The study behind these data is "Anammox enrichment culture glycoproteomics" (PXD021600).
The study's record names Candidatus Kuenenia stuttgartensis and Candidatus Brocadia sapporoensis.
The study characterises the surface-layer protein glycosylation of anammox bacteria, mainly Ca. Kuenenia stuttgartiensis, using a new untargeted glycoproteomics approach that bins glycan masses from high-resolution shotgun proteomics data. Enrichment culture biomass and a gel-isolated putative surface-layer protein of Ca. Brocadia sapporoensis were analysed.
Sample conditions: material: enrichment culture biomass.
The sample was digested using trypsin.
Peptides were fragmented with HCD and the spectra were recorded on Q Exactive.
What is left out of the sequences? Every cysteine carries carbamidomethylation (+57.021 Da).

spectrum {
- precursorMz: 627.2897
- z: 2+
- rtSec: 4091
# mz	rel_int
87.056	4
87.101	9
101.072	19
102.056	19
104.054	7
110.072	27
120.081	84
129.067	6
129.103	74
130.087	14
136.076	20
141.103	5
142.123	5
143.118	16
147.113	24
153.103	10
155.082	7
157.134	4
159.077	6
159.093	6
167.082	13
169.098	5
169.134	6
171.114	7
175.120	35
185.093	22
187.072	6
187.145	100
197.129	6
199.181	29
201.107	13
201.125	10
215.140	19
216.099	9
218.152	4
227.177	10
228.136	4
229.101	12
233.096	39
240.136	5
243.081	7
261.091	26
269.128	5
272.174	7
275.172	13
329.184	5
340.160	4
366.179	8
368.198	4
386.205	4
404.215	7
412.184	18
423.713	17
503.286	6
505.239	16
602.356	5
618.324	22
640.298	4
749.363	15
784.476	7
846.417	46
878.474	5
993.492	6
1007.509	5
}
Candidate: EMFPMINTDR [confident, 99%]
Modified residues: none; Elemental formula: C53H84N14O17S2; Theoretical neutral mass: 1252.5580 Da; Precursor error: +5.4 ppm; Explained intensity: 36%; Bonds covered: 6 of 9; Neutral mass: 1252.565 Da; Order taken from the database: E1-M2, N7-D9
Ion assignments: imm(N) = 87.056, a1 = 102.056, imm(M) = 104.054, imm(F) = 120.081, y1 = 175.120, a2 = 233.096, b2-H2O = 243.081, b2 = 261.091, internal INT = 329.184, y6-H2O++ = 366.179, y7++ = 423.713, y4 = 505.239, y5 = 618.324, y6 = 749.363, y7 = 846.417, y8 = 993.492
Another precursor seems to contribute: TLEDGEKVEFEVVEGAK/3 at m/z 626.98, with y1 = 147.113, b2 = 215.140, y2 = 218.152, y3 = 275.172, y4 = 404.215, y5 = 503.286, y6 = 602.356, y9 = 1007.509